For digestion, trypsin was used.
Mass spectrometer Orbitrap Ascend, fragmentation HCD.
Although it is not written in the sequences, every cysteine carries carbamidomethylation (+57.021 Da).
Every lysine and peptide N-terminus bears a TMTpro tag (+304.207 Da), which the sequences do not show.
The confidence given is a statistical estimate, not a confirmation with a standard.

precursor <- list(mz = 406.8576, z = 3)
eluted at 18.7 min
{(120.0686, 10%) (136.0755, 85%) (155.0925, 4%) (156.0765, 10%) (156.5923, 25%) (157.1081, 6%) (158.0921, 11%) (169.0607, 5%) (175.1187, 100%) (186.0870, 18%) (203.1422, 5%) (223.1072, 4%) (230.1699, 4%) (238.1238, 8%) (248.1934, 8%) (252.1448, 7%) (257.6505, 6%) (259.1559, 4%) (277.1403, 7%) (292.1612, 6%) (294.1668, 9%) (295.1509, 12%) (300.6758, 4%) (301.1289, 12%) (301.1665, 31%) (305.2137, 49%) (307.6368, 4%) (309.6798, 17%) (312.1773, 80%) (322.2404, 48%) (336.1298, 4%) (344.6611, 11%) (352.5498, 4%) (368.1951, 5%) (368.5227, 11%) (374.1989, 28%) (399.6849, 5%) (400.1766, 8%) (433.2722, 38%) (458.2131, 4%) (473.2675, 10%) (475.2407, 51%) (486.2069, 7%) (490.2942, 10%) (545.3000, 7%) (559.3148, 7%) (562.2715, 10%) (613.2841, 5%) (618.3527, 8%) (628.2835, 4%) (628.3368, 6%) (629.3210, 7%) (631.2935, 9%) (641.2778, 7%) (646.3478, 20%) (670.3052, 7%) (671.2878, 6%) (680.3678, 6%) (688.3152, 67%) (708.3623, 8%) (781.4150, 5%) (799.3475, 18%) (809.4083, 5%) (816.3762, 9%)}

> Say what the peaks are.
y1 at 175.1187, y2 at 312.1773, y2++ at 156.5923, y3 at 475.2407, y3++ at 238.1238, y4 at 562.2715, b1 at 433.2722, b2 at 490.2942, y1-H2O at 157.1081, y1-NH3 at 158.0921, y2-H2O at 294.1668, y2-NH3 at 295.1509, y3-NH3 at 458.2131, y5-H3PO4 at 631.2935, y6-H3PO4 at 688.3152, y6-H3PO4++ at 344.6611, b2-NH3 at 473.2675, b3-H3PO4 at 559.3148, b4-H3PO4 at 646.3478, b5-H3PO4 at 809.4083, precursor-H3PO4+++ at 374.1989, int YH at 301.1289, Y immonium at 136.0755, cleaved tag at 305.2137

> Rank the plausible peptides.
* QGS[Phospho]SYHR (95%)

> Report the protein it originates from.
Constitutive coactivator of peroxisome proliferator-activated receptor gamma (FAM120B, Q96EK7), residues 872 to 878.

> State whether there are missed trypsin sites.
The peptide contains none.